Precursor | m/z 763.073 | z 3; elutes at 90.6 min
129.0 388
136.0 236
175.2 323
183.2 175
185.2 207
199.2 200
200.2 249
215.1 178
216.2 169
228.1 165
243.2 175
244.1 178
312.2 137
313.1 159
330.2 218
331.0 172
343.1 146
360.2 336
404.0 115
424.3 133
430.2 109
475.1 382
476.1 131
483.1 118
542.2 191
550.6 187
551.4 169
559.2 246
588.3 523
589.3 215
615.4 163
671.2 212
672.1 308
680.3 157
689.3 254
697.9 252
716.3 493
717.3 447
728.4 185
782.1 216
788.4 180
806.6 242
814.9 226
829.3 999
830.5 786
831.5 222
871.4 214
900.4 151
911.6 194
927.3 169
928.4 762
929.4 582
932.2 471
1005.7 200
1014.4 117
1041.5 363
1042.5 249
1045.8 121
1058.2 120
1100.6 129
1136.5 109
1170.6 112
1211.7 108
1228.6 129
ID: QVFNSIVENSQLVLQIDNAR
How sure: 99%
PTMs: none
Formula: C99H163N29O33
Theoretical neutral mass: 2286.1968 Da
Matched intensity: 42%
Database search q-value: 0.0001
Neutral mass: 2286.197 Da
Order not fixed by the main ion series: Q1-V2, F3-I6, E8-Q11, N18-A19
Peak annotations: 829.3 = y7, 928.4 = y8, 929.4 = y8 M+1, 588.3 = y5, 716.3 = y6, 475.1 = y4, 1041.5 = y9, 360.2 = y3, 175.2 = y1, 689.3 = b6, 1042.5 = y9 M+1, 589.3 = y5 M+1, 671.2 = b12-18^2+ or b6-18, 788.4 = b7, 228.1 = b2, 680.3 = b12^2+, 900.4 = b8-17 or y16^2+, 343.1 = y3-17, 476.1 = y4 M+1, 1014.4 = b9-17

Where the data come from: This one is from Xenopus laevis. Sample conditions: material: egg extract; extract: biotinylated H3.3 N-terminal tail peptide pull-down, streptavidin beads. The sample was digested using trypsin. Fragmentation by HCD; spectra measured on Orbitrap Fusion. Fragment tolerance: 0.5 m/z.